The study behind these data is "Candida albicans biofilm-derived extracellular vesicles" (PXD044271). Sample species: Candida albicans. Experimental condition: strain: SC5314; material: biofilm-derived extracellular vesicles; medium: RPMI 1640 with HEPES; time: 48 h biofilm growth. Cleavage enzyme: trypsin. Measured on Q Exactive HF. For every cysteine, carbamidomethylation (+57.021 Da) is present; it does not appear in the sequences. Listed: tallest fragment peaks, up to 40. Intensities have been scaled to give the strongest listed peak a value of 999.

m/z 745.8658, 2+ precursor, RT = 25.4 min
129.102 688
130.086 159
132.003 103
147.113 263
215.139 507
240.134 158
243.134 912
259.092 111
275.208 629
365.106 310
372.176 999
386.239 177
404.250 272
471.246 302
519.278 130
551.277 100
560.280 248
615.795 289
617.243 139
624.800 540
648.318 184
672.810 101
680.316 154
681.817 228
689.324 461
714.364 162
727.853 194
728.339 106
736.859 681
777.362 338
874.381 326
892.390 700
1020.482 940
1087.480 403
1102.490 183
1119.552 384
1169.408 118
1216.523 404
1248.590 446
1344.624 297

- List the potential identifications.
    LEEVKDEEDEKK | 99%

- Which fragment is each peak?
  129.102 → y1-H2O
130.086 → y1-NH3
147.113 → y1
215.139 → a2
243.134 → b2
259.092 → int. EE
275.208 → y2
372.176 → b3
386.239 → y3-H2O
404.250 → y3
471.246 → b4
519.278 → y4
551.277 → y9-H2O^2
560.280 → y9^2
615.795 → y10-H2O^2
624.800 → y10^2
648.318 → y5
672.810 → b11^2
680.316 → y11-H2O^2
689.324 → y11^2
714.364 → b6
736.859 → p-H2O^2
777.362 → y6
874.381 → y7-H2O
892.390 → y7
1020.482 → y8
1087.480 → b9
1119.552 → y9
1216.523 → b10
1248.590 → y10
1344.624 → b11

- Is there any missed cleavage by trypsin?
  Yes; the enzyme missed 2, after K5 and K11.

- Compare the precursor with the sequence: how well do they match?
  We calculate m/z 745.8647, so the error is +1.5 ppm.